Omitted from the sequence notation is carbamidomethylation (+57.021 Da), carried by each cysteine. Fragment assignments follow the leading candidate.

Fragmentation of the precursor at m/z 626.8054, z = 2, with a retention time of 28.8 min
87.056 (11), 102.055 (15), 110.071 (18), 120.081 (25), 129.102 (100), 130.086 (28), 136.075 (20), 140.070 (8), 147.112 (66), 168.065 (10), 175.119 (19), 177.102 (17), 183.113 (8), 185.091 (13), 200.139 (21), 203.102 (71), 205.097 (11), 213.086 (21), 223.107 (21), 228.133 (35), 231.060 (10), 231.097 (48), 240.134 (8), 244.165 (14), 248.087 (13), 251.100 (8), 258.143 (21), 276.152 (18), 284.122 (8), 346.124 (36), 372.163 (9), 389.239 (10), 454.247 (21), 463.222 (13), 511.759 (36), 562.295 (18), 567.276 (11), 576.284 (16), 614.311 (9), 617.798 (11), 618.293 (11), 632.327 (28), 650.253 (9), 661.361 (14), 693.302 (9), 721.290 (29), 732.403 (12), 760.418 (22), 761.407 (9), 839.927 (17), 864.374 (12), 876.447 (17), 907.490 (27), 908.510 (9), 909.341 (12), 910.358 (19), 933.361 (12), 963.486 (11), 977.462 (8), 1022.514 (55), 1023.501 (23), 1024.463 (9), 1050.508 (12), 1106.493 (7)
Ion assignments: 147.112 y(1) +K, 276.152 y(2) +E, 389.239 y(3) +L, 632.327 y(5) +NE, 760.418 y(6) +K, 907.490 y(7) +F, 454.247 y(7)^2, 1022.514 y(8) +D, 511.759 y(8)^2, 576.284 y(9)^2 +E, 231.097 b(2) +TE, 346.124 b(3) +D, 864.374 b(7), 977.462 b(8) +L, 1106.493 b(9) +E, 129.102 y(1)-18, 130.086 y(1)-17, 258.143 y(2)-18, 614.311 y(5)-18, 567.276 y(9)-18^2, 213.086 b(2)-18, 203.102 a(2), 617.798 p-18^2, 618.293 p-17^2, 87.056 imm N, 102.055 imm E, 120.081 imm F
Leading candidate: TEDFKNELEK
Assignment confidence: 99%
Formula: C54H85N13O21; Calculated monoisotopic mass: 1251.5983 Da; Precursor mass error: -1.6 ppm; Intensity explained: 59%; Cleavages seen: 8 of 9; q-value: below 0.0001; Protein match: Ubiquitin carboxyl-terminal hydrolase (100118820, A0A7M7TE66); Organism: Nasonia vitripennis

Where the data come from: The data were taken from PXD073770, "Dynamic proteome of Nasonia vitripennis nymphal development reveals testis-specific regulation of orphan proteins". The biological source of the sample is Nasonia vitripennis. Peptides were generated by digestion with trypsin. MS used: Q Exactive HF.